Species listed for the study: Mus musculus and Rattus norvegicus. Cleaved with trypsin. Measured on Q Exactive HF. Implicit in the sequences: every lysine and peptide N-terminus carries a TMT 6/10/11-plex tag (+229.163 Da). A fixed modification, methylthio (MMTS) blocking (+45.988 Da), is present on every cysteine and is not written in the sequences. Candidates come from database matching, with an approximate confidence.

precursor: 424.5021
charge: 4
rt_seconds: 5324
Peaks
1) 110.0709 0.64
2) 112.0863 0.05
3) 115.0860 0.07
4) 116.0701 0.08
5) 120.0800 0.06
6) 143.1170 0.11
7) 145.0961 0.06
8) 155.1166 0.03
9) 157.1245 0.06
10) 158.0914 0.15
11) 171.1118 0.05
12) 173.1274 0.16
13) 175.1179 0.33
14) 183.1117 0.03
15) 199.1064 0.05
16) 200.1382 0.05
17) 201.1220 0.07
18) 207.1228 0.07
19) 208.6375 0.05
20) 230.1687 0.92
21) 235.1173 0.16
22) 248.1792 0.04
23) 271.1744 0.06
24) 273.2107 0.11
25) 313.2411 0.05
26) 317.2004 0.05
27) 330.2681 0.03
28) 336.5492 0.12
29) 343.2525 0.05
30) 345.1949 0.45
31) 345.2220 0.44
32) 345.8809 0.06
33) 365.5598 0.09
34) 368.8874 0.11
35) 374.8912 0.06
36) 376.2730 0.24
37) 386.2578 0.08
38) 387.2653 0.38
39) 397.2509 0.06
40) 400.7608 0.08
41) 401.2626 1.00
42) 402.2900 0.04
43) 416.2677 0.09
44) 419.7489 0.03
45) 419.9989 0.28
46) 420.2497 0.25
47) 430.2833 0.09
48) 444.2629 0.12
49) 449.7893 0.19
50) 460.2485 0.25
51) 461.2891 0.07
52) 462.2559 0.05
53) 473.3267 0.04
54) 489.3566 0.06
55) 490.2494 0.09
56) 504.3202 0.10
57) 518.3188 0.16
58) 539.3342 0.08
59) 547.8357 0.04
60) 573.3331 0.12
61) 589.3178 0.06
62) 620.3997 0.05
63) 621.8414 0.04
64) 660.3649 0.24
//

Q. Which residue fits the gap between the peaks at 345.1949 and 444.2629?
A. With a residue mass of 99.0684, valine (V) matches the gap of 99.0680.

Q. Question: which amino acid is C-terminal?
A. Residue: arginine (R).

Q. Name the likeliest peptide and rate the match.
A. DVKPHSLDGLR
Chance of being right: 0.99

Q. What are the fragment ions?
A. 110.0709 -> imm. H; 112.0863 -> imm. R-NH3; 143.1170 -> internal GL-CO; 158.0914 -> y1-NH3; 171.1118 -> internal GL; 173.1274 -> internal SL-CO; 175.1179 -> y1; 183.1117 -> internal SL-H2O; 201.1220 -> internal SL; 207.1228 -> internal PH-CO; 230.1687 -> intact tag; 235.1173 -> internal PH; 271.1744 -> y2-NH3; 317.2004 -> a1; 345.1949 -> b1; 345.2220 -> y3; 345.8809 -> b5³⁺; 374.8912 -> b6³⁺; 401.2626 -> b3²⁺; 416.2677 -> a2; 419.9989 -> precursor-H2O⁴⁺; 420.2497 -> precursor-NH3⁴⁺; 444.2629 -> b2; 449.7893 -> b4²⁺; 460.2485 -> y4; 518.3188 -> b5²⁺; 573.3331 -> y5; 660.3649 -> y6

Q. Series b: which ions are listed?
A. b1, b2, b3, b4, b5 and b6.

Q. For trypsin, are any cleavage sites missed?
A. None.